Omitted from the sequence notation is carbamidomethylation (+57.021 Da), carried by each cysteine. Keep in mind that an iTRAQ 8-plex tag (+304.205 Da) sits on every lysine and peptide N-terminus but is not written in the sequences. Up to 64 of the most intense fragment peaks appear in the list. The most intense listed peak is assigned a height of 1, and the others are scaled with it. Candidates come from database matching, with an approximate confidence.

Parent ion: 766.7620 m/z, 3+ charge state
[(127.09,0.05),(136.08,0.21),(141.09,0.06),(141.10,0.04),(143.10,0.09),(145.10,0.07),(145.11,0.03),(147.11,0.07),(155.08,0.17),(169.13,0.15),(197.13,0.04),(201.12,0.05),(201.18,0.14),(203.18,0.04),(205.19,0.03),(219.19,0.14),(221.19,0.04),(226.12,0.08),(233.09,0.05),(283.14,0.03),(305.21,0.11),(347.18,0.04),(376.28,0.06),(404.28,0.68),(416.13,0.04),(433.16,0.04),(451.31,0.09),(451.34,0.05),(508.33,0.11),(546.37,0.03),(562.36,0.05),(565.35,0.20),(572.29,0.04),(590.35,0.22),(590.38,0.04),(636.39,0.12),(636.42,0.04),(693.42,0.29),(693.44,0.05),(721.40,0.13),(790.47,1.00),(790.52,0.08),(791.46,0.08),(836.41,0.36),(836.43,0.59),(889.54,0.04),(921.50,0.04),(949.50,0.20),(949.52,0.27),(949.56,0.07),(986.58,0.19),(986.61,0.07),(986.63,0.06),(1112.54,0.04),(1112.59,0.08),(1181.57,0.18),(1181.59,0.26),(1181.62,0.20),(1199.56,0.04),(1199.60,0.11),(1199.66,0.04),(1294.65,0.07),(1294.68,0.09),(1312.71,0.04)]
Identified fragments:
127.09	internal PG-CO
136.08	imm. Y
155.08	internal PG
169.13	internal PV-CO
197.13	internal PV
201.12	internal SI
226.12	internal PGA
283.14	internal PGAG
305.21	intact tag
376.28	a1
404.28	b1
508.33	y2
562.36	a2
565.35	y3
590.35	b2
636.39	y4
693.42	y5
721.40	b3
790.47	y6
836.43	b4
889.54	y7
949.52	b5
986.61	y8
1112.59	b6
1181.59	b7-H2O
1199.60	b7
1294.68	b8-H2O
1312.71	b8
Top candidate: VWMDLYSIPVPGAGGK - 0.99
Share of listed intensity explained: 65%
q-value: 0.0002
Source protein: Aconitase/3-isopropylmalate dehydratase large subunit alpha/beta/alpha domain-containing protein (Ahy_A08g041269, A0A445C252)
Protein's organism: Arachis hypogaea
Precursor neutral mass: 2297.264 Da
Order taken from the database: G15-K16

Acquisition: Sample organism: Arachis hypogaea. Sample details: run type: fraction series; material: shell; extract: high-pH reversed-phase peptide fraction; itraq channels: mixed treatment conditions. The digestion used trypsin. Data were collected on TripleTOF 5600.